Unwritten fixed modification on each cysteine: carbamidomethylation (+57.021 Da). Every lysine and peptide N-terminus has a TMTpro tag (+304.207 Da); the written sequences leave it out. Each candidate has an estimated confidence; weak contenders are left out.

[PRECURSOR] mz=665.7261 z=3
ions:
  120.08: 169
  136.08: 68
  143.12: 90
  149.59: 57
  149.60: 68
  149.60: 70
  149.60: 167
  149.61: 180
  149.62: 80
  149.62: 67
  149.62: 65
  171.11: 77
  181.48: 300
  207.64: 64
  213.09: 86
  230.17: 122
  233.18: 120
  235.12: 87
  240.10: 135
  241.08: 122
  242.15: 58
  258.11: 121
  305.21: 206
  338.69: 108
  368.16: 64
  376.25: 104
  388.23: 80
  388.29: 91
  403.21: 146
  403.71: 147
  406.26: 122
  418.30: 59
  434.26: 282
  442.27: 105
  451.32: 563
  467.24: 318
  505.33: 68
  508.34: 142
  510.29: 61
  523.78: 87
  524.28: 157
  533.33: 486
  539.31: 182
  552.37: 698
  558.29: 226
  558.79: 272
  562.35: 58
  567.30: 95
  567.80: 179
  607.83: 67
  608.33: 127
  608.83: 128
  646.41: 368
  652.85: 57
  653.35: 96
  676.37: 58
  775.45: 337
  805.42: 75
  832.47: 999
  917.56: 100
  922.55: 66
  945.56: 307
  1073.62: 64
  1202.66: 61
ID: EVLEGLQEQLTK (prob. 0.99)
Mods: only the fixed ones
Formula: C76[13C]14H153N17[15N]4O28
Share of listed intensity explained: 50%
Bonds covered: 10 of 11
Source protein: MKIAA4127 protein (Bltp3a, Q570Z6)
Organism: Mus musculus
Observed mass: 1994.156 Da
Order taken from the database: Q9-L10
Labelled peaks: 832.47 b_5 | 552.37 y_2 | 451.32 y_1 | 533.33 b_2 | 646.41 b_3 | 775.45 b_4 | 945.56 b_6 | 434.26 b_1 | 305.21 whole tag | 240.10 int. QE-H2O | 406.26 a_1 | 258.11 int. QE | 917.56 a_6 | 143.12 int. GL-CO | 171.11 int. GL | 505.33 a_2 | 922.55 y_5 | 1073.62 b_7 | 1202.66 b_8 | 242.15 int. LQ

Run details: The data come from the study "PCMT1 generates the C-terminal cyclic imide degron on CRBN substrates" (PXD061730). The study's record names Homo sapiens and Mus musculus. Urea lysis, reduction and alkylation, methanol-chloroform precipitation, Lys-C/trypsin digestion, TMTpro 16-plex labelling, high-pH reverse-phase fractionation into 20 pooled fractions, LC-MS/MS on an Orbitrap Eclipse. Sample details: run type: fraction series; material: hippocampus; tmt channels: wild type and Crbn knockout mice (4 each); fraction: 10. Enzymatic digestion was performed using trypsin. Instrument = Orbitrap Eclipse; fragmentation = HCD.